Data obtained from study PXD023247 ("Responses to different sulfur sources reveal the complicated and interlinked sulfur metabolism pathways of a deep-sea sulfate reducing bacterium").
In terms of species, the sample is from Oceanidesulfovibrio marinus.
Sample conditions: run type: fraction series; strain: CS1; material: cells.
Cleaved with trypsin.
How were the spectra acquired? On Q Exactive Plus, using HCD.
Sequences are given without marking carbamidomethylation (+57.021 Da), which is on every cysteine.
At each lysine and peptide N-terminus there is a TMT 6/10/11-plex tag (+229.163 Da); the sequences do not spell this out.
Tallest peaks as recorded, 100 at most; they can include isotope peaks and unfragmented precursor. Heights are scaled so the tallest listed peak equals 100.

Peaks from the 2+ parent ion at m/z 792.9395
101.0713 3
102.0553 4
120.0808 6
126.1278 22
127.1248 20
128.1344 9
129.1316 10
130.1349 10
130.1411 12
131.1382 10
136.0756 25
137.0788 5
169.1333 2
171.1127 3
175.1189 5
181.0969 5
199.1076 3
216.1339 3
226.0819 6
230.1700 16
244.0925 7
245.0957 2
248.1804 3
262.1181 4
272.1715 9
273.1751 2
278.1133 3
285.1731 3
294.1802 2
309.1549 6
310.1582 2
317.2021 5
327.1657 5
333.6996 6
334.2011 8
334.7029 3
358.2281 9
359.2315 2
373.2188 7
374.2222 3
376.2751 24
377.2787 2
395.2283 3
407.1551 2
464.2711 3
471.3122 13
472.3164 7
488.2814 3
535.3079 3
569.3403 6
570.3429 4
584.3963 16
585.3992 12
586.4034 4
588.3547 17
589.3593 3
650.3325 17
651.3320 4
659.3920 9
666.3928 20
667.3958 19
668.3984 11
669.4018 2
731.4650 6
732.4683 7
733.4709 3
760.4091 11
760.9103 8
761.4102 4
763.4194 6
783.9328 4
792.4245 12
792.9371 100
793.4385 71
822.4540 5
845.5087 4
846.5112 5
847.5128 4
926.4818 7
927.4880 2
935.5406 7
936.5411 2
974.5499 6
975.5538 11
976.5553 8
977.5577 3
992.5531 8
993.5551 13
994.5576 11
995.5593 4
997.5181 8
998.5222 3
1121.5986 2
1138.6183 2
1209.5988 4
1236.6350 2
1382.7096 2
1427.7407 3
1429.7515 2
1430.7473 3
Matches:
1. SFADLYAPDK (confidence 0.99)
Chemical formula: C68[13C]8H115N13[15N]2O21
Precursor mass error: +2.7 ppm
Explained intensity: 54%
Backbone bonds with an ion: 8 of 9
From protein: Uncharacterized protein (E8L03_02120, A0ABX6NDX4)
Position in protein: 87-96
Species: Oceanidesulfovibrio marinus
Neutral mass: 1583.864 Da
Residues whose order the peaks leave open: P8-D9
Ion assignments: 792.94: prec++; 793.44: prec++ isotope; 136.08: immonium Y; 376.28: y1; 126.13: reporter ion; 127.12: reporter ion; 588.35: y3; 650.33: b4; 230.17: whole tag; 130.14: reporter ion; 129.13: reporter ion; 131.14: reporter ion; 130.13: reporter ion; 128.13: reporter ion; 659.39: y4; 997.52: b7; 926.48: b6; 935.54: y6; 763.42: b5; 120.08: immonium F; 137.08: immonium Y isotope; 822.45: y5; 317.20: b1; 1209.60: b9; 570.34: y3-H2O; 783.93: prec-H2O++; 651.33: b4 isotope; 535.31: b3; 464.27: b2; 998.52: b7 isotope; 589.36: y3 isotope; 936.54: y6 isotope; 1121.60: y8; 927.49: b6 isotope; 377.28: y1 isotope
Probable second peptide in the scan: QIIFNEYNEPTQPPVTPR (3+), giving 175.12: y1; 272.17: y2; 373.22: y3; 471.31: b2; 569.34: y5; 584.40: b3; 666.39: y6; 731.47: b4; 845.51: b5; 974.55: b6; 992.55: y9